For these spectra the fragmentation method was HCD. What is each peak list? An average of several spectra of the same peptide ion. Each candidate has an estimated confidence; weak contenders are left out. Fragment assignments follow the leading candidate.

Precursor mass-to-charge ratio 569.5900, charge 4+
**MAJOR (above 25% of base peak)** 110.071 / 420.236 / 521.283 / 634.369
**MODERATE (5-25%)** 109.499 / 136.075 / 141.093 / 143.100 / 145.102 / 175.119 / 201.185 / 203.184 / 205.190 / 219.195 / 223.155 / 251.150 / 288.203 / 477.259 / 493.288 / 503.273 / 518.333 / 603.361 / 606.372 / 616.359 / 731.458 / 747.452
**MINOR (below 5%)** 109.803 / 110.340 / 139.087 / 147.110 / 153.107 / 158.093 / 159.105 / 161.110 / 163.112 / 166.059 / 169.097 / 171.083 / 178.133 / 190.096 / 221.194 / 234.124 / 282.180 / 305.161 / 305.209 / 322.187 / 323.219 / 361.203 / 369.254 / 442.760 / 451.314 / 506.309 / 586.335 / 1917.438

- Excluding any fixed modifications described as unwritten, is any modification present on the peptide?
  Yes. To be listed: an iTRAQ 8-plex tag on the N-terminus and an iTRAQ 8-plex tag on K9.

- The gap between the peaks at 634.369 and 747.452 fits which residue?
  The step is 113.083; leucine or isoleucine (L/I) has residue mass 113.084 and matches it.

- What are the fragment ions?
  [(175.119, "y1"), (322.187, "y2"), (506.309, "y4"), (603.361, "y5"), (518.333, "y6++"), (420.236, "b1"), (521.283, "b2"), (634.369, "b3"), (747.452, "b4"), (442.760, "b5++"), (158.093, "y1-NH3"), (305.161, "y2-NH3"), (586.335, "y5-NH3"), (503.273, "b2-H2O"), (616.359, "b3-H2O"), (493.288, "a2"), (606.372, "a3"), (169.097, "internal-PA"), (223.155, "internal-LH-CO"), (251.150, "internal-LH"), (282.180, "internal-PAL"), (110.071, "H immonium"), (305.209, "cleaved tag")]

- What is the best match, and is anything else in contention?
  1) (+304.21)-DTILHIQDK(+304.21)PALFR [0.99]

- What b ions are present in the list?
  b1, b2, b3, b4 and b5.